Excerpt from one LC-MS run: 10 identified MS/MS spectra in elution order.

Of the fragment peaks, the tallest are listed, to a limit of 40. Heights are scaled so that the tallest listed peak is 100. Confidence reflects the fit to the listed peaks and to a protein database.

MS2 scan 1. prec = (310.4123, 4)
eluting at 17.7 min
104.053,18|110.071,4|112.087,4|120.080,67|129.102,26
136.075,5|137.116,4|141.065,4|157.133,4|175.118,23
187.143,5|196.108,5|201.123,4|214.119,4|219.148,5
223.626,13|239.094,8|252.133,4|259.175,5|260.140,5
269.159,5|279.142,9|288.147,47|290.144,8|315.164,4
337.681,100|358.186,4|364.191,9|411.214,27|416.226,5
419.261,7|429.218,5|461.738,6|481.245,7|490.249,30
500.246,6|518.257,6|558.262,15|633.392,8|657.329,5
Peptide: MKGTFVERDR - secure
Peak labels: y1 (175.118), y2 (290.144), y3++ (223.626), y4++ (288.147), y5++ (337.681), y6++ (411.214), y7++ (461.738), y8++ (490.249), b2 (260.140), y3-NH3 (429.218), y4-NH3 (558.262), y4-H2O++ (279.142), y5-NH3 (657.329), y8-H2O++ (481.245), int. VERD (500.246), imm M (104.053), imm R-NH3 (112.087), imm F (120.080)

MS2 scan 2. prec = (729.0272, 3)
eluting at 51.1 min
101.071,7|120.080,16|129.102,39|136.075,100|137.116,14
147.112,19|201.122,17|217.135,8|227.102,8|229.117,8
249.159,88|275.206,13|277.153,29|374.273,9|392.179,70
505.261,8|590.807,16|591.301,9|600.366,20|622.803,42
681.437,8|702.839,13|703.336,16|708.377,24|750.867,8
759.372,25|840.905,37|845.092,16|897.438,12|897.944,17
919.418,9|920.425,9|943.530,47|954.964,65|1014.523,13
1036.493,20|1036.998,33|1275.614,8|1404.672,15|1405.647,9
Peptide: LYDLYIEEC(+57.02)EKEPEVKK - secure
Peak labels: y1 (147.112), y2 (275.206), y3 (374.273), y5 (600.366), y10 (1275.614), y11 (1404.672), y11++ (702.839), y12++ (759.372), y13++ (840.905), y14++ (897.438), y15++ (954.964), y16++ (1036.493), b2 (277.153), b3 (392.179), b4 (505.261), y1-H2O (129.102), y12-NH3++ (750.867), a2 (249.159), int. DL-CO (201.122), int. EP (227.102), int. DL (229.117), imm Y (136.075), y11++ M+1 (703.336), y14++ M+1 (897.944), y16++ M+1 (1036.998)

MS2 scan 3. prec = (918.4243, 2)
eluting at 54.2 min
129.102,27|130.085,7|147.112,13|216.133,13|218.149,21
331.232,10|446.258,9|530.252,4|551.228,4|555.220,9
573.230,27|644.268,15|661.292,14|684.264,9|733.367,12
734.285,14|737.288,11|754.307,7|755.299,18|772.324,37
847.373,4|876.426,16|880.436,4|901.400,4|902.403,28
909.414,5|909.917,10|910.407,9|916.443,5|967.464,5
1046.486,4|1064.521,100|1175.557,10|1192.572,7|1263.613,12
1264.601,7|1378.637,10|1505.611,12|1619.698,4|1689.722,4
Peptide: (-17.03)-QMSKDAQPSFSAEDIAK - secure
Peak labels: y1 (147.112), y2 (218.149), y3 (331.232), y4 (446.258), y7 (733.367), y8 (880.436), y9 (967.464), y10 (1064.521), y11 (1192.572), y12 (1263.613), y13 (1378.637), b5 (573.230), b6 (644.268), b7 (772.324), b14 (1505.611), b16 (1689.722), y1-H2O (129.102), y1-NH3 (130.085), y11-NH3 (1175.557), b5-H2O (555.220), b7-H2O (754.307), b7-NH3 (755.299), precursor-H2O++ (909.414), precursor-NH3++ (909.917), int. SK (216.133)

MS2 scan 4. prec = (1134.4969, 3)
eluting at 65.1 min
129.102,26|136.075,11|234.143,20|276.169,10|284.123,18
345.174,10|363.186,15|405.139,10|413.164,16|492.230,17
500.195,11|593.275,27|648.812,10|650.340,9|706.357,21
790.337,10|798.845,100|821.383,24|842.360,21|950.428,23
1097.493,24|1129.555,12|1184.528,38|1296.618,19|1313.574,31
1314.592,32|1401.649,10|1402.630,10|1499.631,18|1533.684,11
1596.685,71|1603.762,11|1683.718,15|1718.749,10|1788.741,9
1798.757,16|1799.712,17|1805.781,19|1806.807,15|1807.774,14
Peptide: FKSLSQTSSYNASMADSPGEESFEDLTEESK - secure
Peak labels: y2 (234.143), y3 (363.186), y4 (492.230), y5 (593.275), y6 (706.357), y7 (821.383), y8 (950.428), y9 (1097.493), y10 (1184.528), y11 (1313.574), y13 (1499.631), y14 (1596.685), y14++ (798.845), y15 (1683.718), y15++ (842.360), y16 (1798.757), b2 (276.169), b10 (1129.555), b13 (1401.649), b16 (1718.749), b17 (1805.781), y1-H2O (129.102), y3-H2O (345.174), y14-NH3++ (790.337), b12-H2O (1296.618), b12-H2O++ (648.812), int. PGE (284.123), int. SMAD (405.139), int. PGEE (413.164), int. PGEES (500.195), imm Y (136.075)

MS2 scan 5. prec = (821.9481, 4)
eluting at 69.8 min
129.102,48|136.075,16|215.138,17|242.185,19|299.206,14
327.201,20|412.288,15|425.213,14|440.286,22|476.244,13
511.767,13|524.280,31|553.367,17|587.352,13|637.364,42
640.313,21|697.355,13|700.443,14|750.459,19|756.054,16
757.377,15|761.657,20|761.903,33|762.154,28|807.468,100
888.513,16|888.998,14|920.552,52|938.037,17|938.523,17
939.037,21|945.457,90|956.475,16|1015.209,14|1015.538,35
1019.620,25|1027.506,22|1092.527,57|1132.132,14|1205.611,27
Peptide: LKHEDTNLASSTIVKEGANKEVLGILVSYR - probable
Peak labels: y3 (425.213), y4 (524.280), y5 (637.364), y6 (750.459), y7 (807.468), y8 (920.552), y9 (1019.620), y16++ (888.513), y17++ (938.037), y21++ (1132.132), y28+++ (1015.209), y28++++ (761.657), b2 (242.185), b8++ (476.244), b9++ (511.767), b21+++ (756.054), b10-NH3 (1092.527), b12-H2O++ (640.313), b13-NH3++ (697.355), int. TI (215.138), imm Y (136.075), y28++++ M+1 (761.903), y28++++ M+2 (762.154), y28+++ M+1 (1015.538)
Likely co-fragmented peptide: LGGVLLFPVDDKESR [z=2] - b4 (327.201), b5 (440.286), b6 (553.367), y8 (945.457), y10 (1205.611)

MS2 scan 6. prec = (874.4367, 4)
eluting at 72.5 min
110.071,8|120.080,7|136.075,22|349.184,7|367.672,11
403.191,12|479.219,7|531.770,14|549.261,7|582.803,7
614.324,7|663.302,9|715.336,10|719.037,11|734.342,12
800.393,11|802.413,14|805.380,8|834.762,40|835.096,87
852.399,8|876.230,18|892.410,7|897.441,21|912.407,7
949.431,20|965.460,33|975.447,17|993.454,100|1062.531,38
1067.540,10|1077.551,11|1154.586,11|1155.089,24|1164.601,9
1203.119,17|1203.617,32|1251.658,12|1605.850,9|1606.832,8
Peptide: RSSSSSAAASTPPPGPPAPADPLGYLPLHGGYQYK - probable
Peak labels: y6 (715.336), y7 (852.399), y9 (1062.531), y9++ (531.770), y14 (1605.850), y20++ (1077.551), y22++ (1154.586), y23++ (1203.119), y23+++ (802.413), y24++ (1251.658), y24+++ (834.762), y26+++ (897.441), b7 (663.302), b8 (734.342), b8++ (367.672), b9 (805.380), b9++ (403.191), b10 (892.410), b11 (993.454), b11-H2O (975.447), a11 (965.460), int. PPPG (349.184), int. PPAPAD (549.261), imm H (110.071), imm Y (136.075), y24+++ M+1 (835.096), y22++ M+1 (1155.089), y23++ M+1 (1203.617)

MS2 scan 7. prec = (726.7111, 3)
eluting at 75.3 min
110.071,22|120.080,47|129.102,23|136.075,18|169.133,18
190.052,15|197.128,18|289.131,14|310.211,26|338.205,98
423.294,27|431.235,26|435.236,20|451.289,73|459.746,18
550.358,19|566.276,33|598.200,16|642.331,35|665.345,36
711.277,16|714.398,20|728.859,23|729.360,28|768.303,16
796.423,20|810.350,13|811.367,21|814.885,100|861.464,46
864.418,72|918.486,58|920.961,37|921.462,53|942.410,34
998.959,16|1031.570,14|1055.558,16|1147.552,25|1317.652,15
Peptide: (-17.03)-QLILVGDHC(+57.02)QLGPVVMC(+57.02)KK - secure
Peak labels: y3 (435.236), y4 (566.276), y5 (665.345), y7 (861.464), y7++ (431.235), y8 (918.486), y8++ (459.746), y9 (1031.570), y12++ (728.859), y14++ (814.885), y15++ (864.418), y16++ (920.961), b3 (338.205), b4 (451.289), b5 (550.358), b10 (1147.552), b12 (1317.652), y1-H2O (129.102), a2 (197.128), a3 (310.211), a4 (423.294), int. C(+57.02)K (289.131), imm H (110.071), y12++ M+1 (729.360), y16++ M+1 (921.462)

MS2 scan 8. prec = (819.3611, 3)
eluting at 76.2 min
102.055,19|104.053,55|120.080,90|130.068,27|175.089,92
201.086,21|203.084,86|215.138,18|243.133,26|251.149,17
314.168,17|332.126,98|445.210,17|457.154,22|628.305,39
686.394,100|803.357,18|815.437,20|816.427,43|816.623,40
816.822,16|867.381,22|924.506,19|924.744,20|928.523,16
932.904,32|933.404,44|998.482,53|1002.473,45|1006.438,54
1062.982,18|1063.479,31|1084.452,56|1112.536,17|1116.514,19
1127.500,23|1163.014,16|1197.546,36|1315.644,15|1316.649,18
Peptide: MAELFMEC(+57.02)EEEELEPWQKK - secure
Peak labels: y5 (686.394), y6 (815.437), y7 (928.523), y10 (1315.644), y13++ (867.381), y14++ (932.904), y15++ (1006.438), y16++ (1062.982), y17++ (1127.500), y18++ (1163.014), b2 (203.084), b3 (332.126), b4 (445.210), a2 (175.089), int. AE (201.086), int. EL-CO (215.138), int. EL (243.133), int. AEL (314.168), imm E (102.055), imm M (104.053), imm F (120.080), y14++ M+1 (933.404), y16++ M+1 (1063.479), y10 M+1 (1316.649)

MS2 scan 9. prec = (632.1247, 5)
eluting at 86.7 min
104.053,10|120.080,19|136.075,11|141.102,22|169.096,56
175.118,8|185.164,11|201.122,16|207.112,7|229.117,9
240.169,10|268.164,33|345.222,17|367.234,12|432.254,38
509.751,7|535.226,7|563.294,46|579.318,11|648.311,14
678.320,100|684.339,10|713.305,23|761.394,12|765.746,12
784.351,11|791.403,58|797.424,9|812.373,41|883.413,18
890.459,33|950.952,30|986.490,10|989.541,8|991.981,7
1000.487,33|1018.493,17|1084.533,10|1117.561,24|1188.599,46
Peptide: AYYHLLEQVAPKGDEEGVPAVVIDMSGLR - secure
Peak labels: y1 (175.118), y3 (345.222), y4 (432.254), y5 (563.294), y6 (678.320), y7 (791.403), y9 (989.541), y11++ (579.318), b4 (535.226), b5 (648.311), b6 (761.394), b8 (1018.493), b8++ (509.751), b9 (1117.561), b10 (1188.599), b17++ (950.952), b18++ (1000.487), b20++ (1084.533), b18-NH3++ (991.981), a2 (207.112), int. AP-CO (141.102), int. AP (169.096), int. ID-CO (201.122), int. ID (229.117), int. VAP (268.164), int. VPAV (367.234), imm M (104.053), imm Y (136.075)

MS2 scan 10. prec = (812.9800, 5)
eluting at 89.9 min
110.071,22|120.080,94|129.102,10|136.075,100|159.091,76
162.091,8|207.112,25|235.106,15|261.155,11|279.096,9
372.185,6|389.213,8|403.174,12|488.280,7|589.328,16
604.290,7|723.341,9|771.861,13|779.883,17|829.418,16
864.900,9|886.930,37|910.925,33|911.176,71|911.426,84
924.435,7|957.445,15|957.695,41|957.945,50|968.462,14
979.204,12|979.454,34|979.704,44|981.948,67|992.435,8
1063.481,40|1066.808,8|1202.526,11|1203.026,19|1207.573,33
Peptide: FSWPFREPVTRDEAEDYYDVITHPMDFQTVQNK - probable
Peak labels: y2 (261.155), y3 (389.213), y4 (488.280), y5 (589.328), y10 (1207.573), y10++ (604.290), y12++ (723.341), y13++ (779.883), y14++ (829.418), y15++ (886.930), y16++ (968.462), b2 (235.106), b15++ (924.435), b16++ (981.948), b17++ (1063.481), b19++ (1202.526), y1-H2O (129.102), y3-NH3 (372.185), b3-H2O (403.174), a2 (207.112), int. DY (279.096), imm H (110.071), imm F (120.080), imm Y (136.075), imm W (159.091), b19++ M+1 (1203.026)

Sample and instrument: Species sampled: Homo sapiens. Conditions of this sample: extract: whole proteome; method: triplex SILAC (light/medium/heavy), basic reversed-phase fractionation, Q Exactive; silac mix: light lenalidomide 1 uM, medium lenalidomide 10 uM, heavy DMSO; fraction: 19. Peptides were generated by digestion with trypsin. Fragmentation was done with HCD.